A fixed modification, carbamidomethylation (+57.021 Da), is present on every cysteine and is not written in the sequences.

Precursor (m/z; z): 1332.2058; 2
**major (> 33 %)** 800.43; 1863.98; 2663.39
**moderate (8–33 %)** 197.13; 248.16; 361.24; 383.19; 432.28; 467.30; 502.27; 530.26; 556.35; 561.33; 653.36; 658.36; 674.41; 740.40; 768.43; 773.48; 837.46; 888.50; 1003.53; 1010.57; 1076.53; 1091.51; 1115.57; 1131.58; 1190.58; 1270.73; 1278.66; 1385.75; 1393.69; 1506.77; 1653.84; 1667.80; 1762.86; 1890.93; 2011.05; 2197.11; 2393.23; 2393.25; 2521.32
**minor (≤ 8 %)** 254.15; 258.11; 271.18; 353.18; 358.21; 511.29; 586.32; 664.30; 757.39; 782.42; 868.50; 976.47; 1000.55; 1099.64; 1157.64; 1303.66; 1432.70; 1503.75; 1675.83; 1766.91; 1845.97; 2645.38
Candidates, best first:
1) AAKPVGEFPIFLDFQDDVLEALTK, 0.99
Calculated monoisotopic mass: 2662.3894 Da
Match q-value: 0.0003
Protein match: Polyribonucleotide nucleotidyltransferase (pnp, A0ABY3YWZ8)
Position in protein: 250-273
Neutral mass: 2662.397 Da
Annotated peaks: y2 (248.16); y3 (361.24); y4 (432.28); y5 (561.33); y6 (674.41); y7 (773.48); y8 (888.50); y9 (1003.53); y10 (1131.58); y11 (1278.66); y12 (1393.69); y13 (1506.77); y14 (1653.84); y15 (1766.91); y16 (1863.98); y17 (2011.05); y19 (2197.11); y21 (2393.23); y22 (2521.32); b3 (271.18); b5 (467.30); b7 (653.36); b8 (800.43); b10 (1010.57); b11 (1157.64); b12 (1270.73); b13 (1385.75); b17 (1890.93); y16-H2O (1845.97); b3-NH3 (254.15); b8-H2O (782.42); precursor (2663.39); int(PV) (197.13); int(FPI) (358.21); int(PVGE) (383.19); int(PVGEF) (530.26); int(PIFLD) (586.32)

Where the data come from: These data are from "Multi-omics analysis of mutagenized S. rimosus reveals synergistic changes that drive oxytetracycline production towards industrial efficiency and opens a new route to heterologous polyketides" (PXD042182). Sample organism: Streptomyces rimosus subsp. rimosus. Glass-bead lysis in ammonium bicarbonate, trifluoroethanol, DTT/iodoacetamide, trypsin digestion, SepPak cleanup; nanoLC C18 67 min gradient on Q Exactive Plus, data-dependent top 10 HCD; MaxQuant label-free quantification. Recorded for this sample: material: cells. Digest: trypsin. Processing: isotope clusters collapsed and converted to charge 1; other peaks left as measured.